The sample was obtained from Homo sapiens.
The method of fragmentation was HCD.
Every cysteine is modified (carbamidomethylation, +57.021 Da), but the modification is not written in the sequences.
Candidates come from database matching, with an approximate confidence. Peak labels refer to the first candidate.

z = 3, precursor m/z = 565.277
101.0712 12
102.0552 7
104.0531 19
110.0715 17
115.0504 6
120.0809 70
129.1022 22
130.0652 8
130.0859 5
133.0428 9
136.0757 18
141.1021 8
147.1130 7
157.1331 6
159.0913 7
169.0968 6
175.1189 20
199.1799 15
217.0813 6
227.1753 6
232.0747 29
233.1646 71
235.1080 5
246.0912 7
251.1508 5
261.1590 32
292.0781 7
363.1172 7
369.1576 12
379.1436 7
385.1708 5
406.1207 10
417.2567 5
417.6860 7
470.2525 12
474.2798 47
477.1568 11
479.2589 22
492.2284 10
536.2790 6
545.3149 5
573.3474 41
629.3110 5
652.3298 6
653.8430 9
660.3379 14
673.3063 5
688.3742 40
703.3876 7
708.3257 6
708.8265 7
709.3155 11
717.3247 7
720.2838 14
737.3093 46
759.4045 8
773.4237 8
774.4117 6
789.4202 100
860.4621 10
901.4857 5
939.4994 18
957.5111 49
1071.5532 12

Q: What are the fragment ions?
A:
417.2567  y3
474.2798  y4
573.3474  y5
688.3742  y6
789.4202  y7
860.4621  y8
957.5111  y9
479.2589  y9^2
1071.5532  y10
536.2790  y10^2
261.1590  b2
492.2284  b4
737.3093  b6
115.0504  y1-18
939.4994  y9-18
470.2525  y9-18^2
673.3063  y12-17^2
708.3257  y13-18^2
708.8265  y13-17^2
720.2838  b6-17
233.1646  a2
709.3155  a6
141.1021  internal PA-28
169.0968  internal PA
217.0813  internal TD
232.0747  internal AC
246.0912  internal MN
292.0781  internal CM
363.1172  internal ACM
379.1436  internal FAC
385.1708  internal PATD
406.1207  internal CMN
477.1568  internal ACMN
104.0531  immonium M
120.0809  immonium F
133.0428  immonium C(cam)

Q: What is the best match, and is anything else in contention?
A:
* LFACMNPATDVGKRN (0.99)